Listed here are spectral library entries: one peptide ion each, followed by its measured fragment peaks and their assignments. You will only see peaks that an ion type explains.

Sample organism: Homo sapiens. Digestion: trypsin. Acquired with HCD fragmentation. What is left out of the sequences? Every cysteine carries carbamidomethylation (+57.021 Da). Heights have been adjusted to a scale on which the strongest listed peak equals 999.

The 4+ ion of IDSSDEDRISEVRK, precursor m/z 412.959
112.087=25 "imm. R-NH3";129.102=130 "y1-H2O";130.086=37 "y1-NH3";147.077=158 "int. SS-CO";147.113=62 "y1"
157.061=158 "int. SS-H2O";175.071=537 "int. SS";185.056=92 "int. DS-H2O";201.124=154 "a2";201.645=23 "y3 2+"
203.066=162 "int. DS";217.082=32 "int. SE";229.119=128 "b2";286.188=34 "y2-NH3";303.215=22 "y2"
309.682=26 "y5 2+";402.283=196 "y3";444.275=174 "y7 2+";445.228=22 "y11 3+";501.788=290 "y8 2+"
531.324=36 "y4";557.304=123 "y9-H2O 2+";566.309=478 "y9 2+";614.820=55 "y10-H2O 2+";615.312=69 "y10-NH3 2+"
618.353=154 "y5";623.823=715 "y10 2+";658.334=92 "y11-H2O 2+";658.831=100 "y11-NH3 2+";667.339=999 "y11 2+"
701.846=38 "y12-H2O 2+";710.857=95 "y12 2+";731.444=50 "y6"
Confidence in the match: 99%

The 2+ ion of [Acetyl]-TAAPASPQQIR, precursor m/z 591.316
141.102=61 "int. AP-CO";169.097=114 "int. AP";175.119=41 "y1";197.092=631 "b2-H2O";215.102=274 "b2"
226.117=11 "int. PQ";256.128=117 "int. PAS";258.144=57 "a3";286.139=138 "b3";288.203=10 "y2"
321.190=36 "y5 2+";355.699=48 "y6-H2O 2+";364.703=23 "y6 2+";416.259=20 "y3";439.745=40 "y8-H2O 2+"
448.750=173 "y8 2+";484.270=10 "y9 2+";624.345=24 "y5-NH3";641.371=228 "y5";728.403=208 "y6"
799.440=119 "y7";879.458=32 "y8-NH3";896.492=999 "y8";967.521=11 "y9"
Confidence in the match: 99%

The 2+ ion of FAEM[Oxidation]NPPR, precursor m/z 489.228
120.081=999 "imm. F";173.092=23 "int. AE-CO";175.119=152 "y1";191.117=608 "a2";201.087=30 "int. AE"
219.112=314 "b2";259.075=119 "int. EM[Oxidation]-H2O";272.172=203 "y2";277.084=55 "int. EM[Oxidation]";315.656=42 "y5 2+"
348.155=97 "b3";351.211=37 "y3-H2O";369.223=784 "y3";415.695=38 "y7 2+";466.244=54 "y4-NH3"
483.267=403 "y4";566.303=146 "y5-CH4SO";630.299=268 "y5";695.346=452 "y6-CH4SO";741.335=34 "y6-H2O"
759.344=398 "y6";766.383=242 "y7-CH4SO";830.374=241 "y7"
Confidence in the match: 99%